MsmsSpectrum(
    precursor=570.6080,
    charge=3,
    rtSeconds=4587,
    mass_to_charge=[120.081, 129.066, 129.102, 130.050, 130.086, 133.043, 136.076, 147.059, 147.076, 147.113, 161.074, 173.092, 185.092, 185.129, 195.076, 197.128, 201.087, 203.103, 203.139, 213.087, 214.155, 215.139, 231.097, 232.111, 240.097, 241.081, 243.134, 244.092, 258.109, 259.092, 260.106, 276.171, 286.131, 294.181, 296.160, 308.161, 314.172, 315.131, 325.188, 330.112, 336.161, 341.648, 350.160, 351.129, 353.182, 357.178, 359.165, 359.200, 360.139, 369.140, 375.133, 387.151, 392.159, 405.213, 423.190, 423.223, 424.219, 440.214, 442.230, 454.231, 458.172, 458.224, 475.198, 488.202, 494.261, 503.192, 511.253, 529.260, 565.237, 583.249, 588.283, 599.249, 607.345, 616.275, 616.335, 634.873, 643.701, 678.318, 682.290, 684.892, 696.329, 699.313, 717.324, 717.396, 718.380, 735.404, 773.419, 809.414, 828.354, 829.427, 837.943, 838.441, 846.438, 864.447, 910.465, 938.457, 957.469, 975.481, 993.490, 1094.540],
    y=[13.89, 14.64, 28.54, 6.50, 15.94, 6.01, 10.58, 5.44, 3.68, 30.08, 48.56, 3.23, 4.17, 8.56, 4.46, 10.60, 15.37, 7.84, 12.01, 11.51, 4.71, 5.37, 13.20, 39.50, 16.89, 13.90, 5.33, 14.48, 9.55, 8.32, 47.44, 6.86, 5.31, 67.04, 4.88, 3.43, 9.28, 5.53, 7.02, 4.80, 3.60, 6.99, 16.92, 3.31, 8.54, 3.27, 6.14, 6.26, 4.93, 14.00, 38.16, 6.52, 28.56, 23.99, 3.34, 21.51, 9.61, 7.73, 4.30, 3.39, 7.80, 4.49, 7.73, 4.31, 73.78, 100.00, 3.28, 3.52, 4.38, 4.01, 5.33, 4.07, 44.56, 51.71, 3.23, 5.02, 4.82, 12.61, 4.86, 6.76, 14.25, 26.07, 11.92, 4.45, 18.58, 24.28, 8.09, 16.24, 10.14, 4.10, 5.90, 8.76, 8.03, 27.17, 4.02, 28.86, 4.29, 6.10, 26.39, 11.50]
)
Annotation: 147.113 = y1; 294.181 = y2; 423.223 = y3; 494.261 = y4; 607.345 = y5; 735.404 = y6; 864.447 = y7; 993.490 = y8; 1094.540 = y9; 260.106 = b2; 375.133 = b3; 503.192 = b4; 616.275 = b5; 717.324 = b6; 129.102 = y1-H2O; 130.086 = y1-NH3; 276.171 = y2-H2O; 405.213 = y3-H2O; 717.396 = y6-H2O; 718.380 = y6-NH3; 359.200 = y6-H2O 2+; 846.438 = y7-H2O; 975.481 = y8-H2O; 599.249 = b5-NH3; 699.313 = b6-H2O; 828.354 = b7-H2O; 161.074 = a1; 232.111 = a2; 475.198 = a4; 588.283 = a5; 173.092 = internal-AE-CO; 185.129 = internal-IA; 197.128 = internal-LT-H2O; 201.087 = internal-AE; 203.103 = internal-TE-CO; 213.087 = internal-TE-H2O; 215.139 = internal-LT; 231.097 = internal-TE; 240.097 = internal-EQ-H2O; 241.081 = internal-EE-H2O; 244.092 = internal-DQ; 258.109 = internal-EQ; 259.092 = internal-EE; 296.160 = internal-IAE-H2O; 314.172 = internal-IAE; 315.131 = internal-ADQ; 357.178 = internal-DQL; 360.139 = internal-TEE; 369.140 = internal-EEQ-H2O; 387.151 = internal-EEQ; 442.230 = internal-EQIA; 458.224 = internal-DQLT; 488.202 = internal-TEEQ; 120.081 = imm F
Matches:
  [+57.0215]-MADQLTEEQIAEFK [moderate]
  M[+57.0215]ADQLTEEQIAEFK [very weak]
Same sequence; the site is what is uncertain.

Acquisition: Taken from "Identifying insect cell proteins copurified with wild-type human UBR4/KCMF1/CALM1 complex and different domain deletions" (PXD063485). Sample species: Trichoplusia ni. The sample: strain: High Five cells; material: purified recombinant human UBR4/KCMF1/CALM1 complex with copurified insect proteins; extract: HisTrap affinity and size-exclusion purification. Digestion of the proteins employed trypsin. Instrument: Orbitrap Exploris 480, HCD.